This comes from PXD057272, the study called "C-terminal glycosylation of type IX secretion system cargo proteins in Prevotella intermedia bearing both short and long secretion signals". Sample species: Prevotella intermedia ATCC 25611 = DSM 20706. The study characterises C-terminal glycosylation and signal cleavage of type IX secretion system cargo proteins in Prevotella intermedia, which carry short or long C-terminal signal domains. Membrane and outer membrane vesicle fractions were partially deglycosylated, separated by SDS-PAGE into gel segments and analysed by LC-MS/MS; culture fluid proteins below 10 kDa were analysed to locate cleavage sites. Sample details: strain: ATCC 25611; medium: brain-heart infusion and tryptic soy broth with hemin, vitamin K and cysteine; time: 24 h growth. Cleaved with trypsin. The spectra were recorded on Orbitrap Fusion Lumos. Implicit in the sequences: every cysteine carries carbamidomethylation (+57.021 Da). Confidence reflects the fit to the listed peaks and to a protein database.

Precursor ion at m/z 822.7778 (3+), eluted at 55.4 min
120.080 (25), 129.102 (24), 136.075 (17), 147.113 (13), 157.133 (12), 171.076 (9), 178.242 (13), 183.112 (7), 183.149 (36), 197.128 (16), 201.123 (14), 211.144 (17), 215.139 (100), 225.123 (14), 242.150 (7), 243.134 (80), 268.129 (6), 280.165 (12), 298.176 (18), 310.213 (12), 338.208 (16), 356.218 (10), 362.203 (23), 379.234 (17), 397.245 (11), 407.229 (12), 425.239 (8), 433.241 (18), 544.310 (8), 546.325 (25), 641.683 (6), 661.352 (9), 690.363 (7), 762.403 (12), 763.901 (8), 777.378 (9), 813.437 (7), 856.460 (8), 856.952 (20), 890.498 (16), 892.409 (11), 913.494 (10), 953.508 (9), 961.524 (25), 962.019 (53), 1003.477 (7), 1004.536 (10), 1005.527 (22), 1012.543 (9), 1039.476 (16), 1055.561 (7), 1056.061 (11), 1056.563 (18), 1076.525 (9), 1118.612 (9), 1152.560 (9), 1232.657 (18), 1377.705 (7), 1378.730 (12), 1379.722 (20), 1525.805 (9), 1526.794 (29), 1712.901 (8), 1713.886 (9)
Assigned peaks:
a2	215.139
b2	243.134
y17^2	962.019
internal-PI-CO	183.149
y13	1526.794
imm(F)	120.080
y5	546.325
y1-H2O	129.102
y3	362.203
y9	1005.527
y12	1379.722
y15^2	856.952
y4	433.241
y11	1232.657
internal-PIS	298.176
y19^2 iso1	1056.563
internal-PI	211.144
b3-H2O	338.208
y8	890.498
internal-IS	201.123
b2-H2O	225.123
y1	147.113
internal-PIS-H2O	280.165
y7	762.403
y19^2	1056.061
internal-PISV	397.245
b3	356.218
y16^2	913.494
y18^2	1012.543
y10	1118.612
y6	661.352
y17-NH3^2	953.508
y15	1712.901
b4-H2O	425.239
y13^2	763.901
internal-IS-H2O	183.112
y12^2	690.363
y14^2	813.437
Sequences that fit:
#1 ELISTPISVFFNIDKTN(deam)IASQK, confident, 99%
Calculated monoisotopic mass: 2465.3054 Da
Mass error: +2.5 ppm
Explained intensity: 73%
Precursor neutral mass: 2465.312 Da